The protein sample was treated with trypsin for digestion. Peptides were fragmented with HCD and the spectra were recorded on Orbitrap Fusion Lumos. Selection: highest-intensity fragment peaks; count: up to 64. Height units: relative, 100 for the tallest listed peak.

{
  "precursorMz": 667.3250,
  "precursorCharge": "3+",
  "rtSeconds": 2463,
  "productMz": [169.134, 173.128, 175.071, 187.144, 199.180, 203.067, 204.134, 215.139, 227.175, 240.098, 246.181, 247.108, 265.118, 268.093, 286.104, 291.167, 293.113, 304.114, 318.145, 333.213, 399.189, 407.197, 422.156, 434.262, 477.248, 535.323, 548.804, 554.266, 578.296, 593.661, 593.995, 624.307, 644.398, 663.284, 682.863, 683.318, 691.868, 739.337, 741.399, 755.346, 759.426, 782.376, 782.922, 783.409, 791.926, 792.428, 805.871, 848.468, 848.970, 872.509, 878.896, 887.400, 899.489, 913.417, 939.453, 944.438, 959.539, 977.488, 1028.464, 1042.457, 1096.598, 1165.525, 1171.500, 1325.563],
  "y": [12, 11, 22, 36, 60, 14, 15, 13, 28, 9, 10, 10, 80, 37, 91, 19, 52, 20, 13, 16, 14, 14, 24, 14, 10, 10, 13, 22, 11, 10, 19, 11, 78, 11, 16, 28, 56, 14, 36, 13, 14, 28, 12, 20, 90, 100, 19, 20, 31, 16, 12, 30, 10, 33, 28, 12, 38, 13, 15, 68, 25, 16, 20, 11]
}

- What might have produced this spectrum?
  {"ILYTALC[Carbamidomethyl]HTDAYTWSGK": "very high, 99%"}

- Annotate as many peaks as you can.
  {"a2": 199.18, "y15^2": 887.40, "b2": 227.18, "y3": 291.17, "y14^2": 805.87, "y10": 1165.53, "y9": 1028.46, "y2": 204.13, "y13^2": 755.35, "y15-NH3^2": 878.90, "y11^2": 663.28, "y11": 1325.56, "y5": 578.30, "y4": 477.25}
Likely interfering peptide: DSTITVGTQHSLDPLTSVK/3 at m/z 667.02, with b2 203.07, y2 246.18, b3 304.11, y3 333.21, y4 434.26, y6 644.40, y7 759.43, y8 872.51, y9 959.54, y10 1096.60